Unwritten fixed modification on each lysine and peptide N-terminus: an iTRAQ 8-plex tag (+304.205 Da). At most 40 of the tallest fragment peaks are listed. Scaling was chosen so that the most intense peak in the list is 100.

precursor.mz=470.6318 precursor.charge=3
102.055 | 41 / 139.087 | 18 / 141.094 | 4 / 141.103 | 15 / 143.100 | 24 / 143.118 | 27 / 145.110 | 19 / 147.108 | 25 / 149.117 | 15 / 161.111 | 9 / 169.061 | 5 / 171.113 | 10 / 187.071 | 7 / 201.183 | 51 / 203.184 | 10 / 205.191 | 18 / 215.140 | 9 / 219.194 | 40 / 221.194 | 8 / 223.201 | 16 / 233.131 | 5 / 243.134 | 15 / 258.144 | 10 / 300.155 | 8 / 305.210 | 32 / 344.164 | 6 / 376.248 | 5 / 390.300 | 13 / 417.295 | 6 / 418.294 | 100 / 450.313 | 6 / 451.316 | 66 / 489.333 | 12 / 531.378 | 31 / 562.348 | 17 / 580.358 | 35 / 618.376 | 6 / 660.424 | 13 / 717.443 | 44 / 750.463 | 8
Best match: ILEGLEK
Probability: 90%
Other candidates: LLEGLEK, probability 5%
Mass error: -1.1 ppm; Matched intensity: 60%; Bonds covered: 6 of 6; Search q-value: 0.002; Residues the ladder does not order: none
Matched peaks (top candidate):
- 418.294: b1
- 451.316: y1
- 717.443: b4
- 102.055: imm E
- 580.358: y2
- 305.210: whole tag
- 531.378: b2
- 143.118: GL-28 internal
- 562.348: y2-18
- 243.134: LE internal
- 660.424: b3
- 390.300: a1
- 171.113: GL internal
- 215.140: LE-28 internal
- 750.463: y4
- 300.155: LEG internal
- 187.071: EG internal
- 169.061: EG-18 internal

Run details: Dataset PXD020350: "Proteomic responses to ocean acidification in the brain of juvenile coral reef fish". The sample derives from Acanthochromis polyacanthus. Conditions of this sample: material: whole brain; time: juvenile, 5 weeks old; extract: protein, tryptic peptides, SCX fractionated; mixed channels: control and elevated CO2 (short-term, long-term, inter-generational) for sensitive and tolerant parental phenotypes. Proteins were proteolysed with trypsin. Measurements were performed with Q Exactive HF as the instrument.